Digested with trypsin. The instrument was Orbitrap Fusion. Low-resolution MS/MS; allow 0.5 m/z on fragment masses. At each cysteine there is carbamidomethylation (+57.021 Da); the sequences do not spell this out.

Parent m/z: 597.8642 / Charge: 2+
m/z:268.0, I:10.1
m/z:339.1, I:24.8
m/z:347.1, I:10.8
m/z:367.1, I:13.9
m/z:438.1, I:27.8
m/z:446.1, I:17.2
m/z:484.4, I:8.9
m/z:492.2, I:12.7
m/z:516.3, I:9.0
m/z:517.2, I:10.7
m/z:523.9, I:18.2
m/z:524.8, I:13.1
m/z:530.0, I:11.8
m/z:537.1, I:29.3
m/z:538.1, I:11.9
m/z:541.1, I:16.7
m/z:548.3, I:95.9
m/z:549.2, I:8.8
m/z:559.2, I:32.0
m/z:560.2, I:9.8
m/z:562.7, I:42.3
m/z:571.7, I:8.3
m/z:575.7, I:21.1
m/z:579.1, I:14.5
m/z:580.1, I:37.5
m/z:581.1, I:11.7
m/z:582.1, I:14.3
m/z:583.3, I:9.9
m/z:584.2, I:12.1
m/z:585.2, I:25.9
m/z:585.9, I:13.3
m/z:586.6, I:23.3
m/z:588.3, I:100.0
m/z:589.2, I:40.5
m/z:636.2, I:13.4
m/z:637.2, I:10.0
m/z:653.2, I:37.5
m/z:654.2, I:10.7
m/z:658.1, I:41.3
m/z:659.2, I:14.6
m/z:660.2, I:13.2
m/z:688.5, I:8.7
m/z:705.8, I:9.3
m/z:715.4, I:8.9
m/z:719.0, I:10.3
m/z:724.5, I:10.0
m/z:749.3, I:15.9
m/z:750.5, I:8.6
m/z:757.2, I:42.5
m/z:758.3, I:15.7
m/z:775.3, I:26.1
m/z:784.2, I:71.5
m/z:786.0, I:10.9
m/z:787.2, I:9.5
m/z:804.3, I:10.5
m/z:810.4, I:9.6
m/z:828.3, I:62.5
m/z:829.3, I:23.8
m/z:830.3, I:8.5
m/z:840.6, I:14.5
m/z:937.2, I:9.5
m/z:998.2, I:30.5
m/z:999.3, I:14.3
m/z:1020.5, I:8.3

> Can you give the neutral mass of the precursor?
From (m/z − 1.00728) × 2 we get 1193.714 Da.

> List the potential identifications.
VPGLAVVIVGDR - 99%

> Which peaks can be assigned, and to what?
339.1  a_4
347.1  y_3
367.1  b_4
438.1  b_5
446.1  y_4
537.1  b_6
538.1  b_6 iso1
541.1  y_5-H2O
548.3  y_11^2+
559.2  y_5
560.2  y_5 iso1
636.2  b_7
658.1  y_6
659.2  y_6 iso1
749.3  b_8
750.5  b_8 iso1
757.2  y_7
758.3  y_7 iso1
828.3  y_8
829.3  y_8 iso1
998.2  y_10
999.3  y_10 iso1
1020.5  b_11

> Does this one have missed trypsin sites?
None present.